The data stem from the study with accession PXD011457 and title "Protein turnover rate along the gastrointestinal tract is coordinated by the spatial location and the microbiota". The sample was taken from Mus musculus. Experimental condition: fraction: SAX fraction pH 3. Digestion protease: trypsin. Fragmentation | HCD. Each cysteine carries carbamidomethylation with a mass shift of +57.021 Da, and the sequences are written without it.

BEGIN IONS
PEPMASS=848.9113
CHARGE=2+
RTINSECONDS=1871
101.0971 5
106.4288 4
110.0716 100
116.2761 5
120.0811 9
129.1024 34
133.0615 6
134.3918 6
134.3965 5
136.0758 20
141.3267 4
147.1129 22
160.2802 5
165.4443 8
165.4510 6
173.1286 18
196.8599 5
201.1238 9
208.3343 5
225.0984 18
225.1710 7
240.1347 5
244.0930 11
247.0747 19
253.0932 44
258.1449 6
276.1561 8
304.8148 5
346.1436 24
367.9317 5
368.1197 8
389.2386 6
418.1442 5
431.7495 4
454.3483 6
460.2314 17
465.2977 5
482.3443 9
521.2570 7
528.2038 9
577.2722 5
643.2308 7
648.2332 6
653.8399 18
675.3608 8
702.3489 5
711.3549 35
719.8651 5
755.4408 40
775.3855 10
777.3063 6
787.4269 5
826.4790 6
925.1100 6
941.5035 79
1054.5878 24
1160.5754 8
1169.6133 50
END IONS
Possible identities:
1. RIVITGDADIDHDQE [almost certain]
Calculated mass: 1695.8064 Da
Intensity explained: 58%
Neutral mass: 1695.808 Da
Residues the ladder does not order: R1-I4, T5-D7
Fragment matches: imm. H 110.0716, internal DH-28 225.0984, internal DQ 244.0930, internal DH 253.0932, internal DHD 368.1197, a4 454.3483, b4 482.3443, y4 528.2038, y5 643.2308, b12^2 653.8399, b13-18^2 702.3489, b13^2 711.3549, b7 755.4408, b14^2 775.3855, b8 826.4790, b9 941.5035, b10 1054.5878, b11 1169.6133